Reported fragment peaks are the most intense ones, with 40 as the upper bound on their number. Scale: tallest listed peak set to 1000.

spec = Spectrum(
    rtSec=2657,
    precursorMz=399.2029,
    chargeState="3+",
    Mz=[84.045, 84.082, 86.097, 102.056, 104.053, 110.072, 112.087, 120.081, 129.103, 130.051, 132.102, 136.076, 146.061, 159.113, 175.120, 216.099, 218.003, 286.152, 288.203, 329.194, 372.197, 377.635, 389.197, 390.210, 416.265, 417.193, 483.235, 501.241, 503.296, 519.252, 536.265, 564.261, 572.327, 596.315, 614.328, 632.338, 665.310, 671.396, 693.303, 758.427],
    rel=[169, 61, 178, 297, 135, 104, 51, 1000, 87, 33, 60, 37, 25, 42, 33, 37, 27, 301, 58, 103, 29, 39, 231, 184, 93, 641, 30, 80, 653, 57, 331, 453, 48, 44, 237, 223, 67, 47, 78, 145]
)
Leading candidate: REMFESQRI (0.99)
Mods: none; Elemental formula: C50H82N16O16S; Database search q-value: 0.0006; Protein: Forkhead box protein C1 (FOXC1, Q12948); Measured neutral mass: 1194.587 Da; Order taken from the database: R1-E2
Peaks accounted for:
* 84.05 = immonium E-18
* 86.10 = immonium L/I
* 102.06 = immonium E
* 104.05 = immonium M
* 112.09 = immonium R-17
* 120.08 = immonium F
* 132.10 = y1
* 216.10 = internal SQ
* 286.15 = b2
* 288.20 = y2
* 372.20 = internal SQR
* 389.20 = a3
* 390.21 = y6(2+)
* 416.27 = y3
* 417.19 = b3
* 501.24 = internal ESQR
* 503.30 = y4
* 536.27 = a4
* 564.26 = b4
* 614.33 = y5-18
* 632.34 = y5
* 665.31 = a5
* 693.30 = b5

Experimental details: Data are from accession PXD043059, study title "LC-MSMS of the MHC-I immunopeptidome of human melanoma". Biological source: Homo sapiens. Sample conditions: extract: MHC class I immunoprecipitated peptides. Take into account that no protease digestion was applied to these peptides. MS instrument: orbitrap.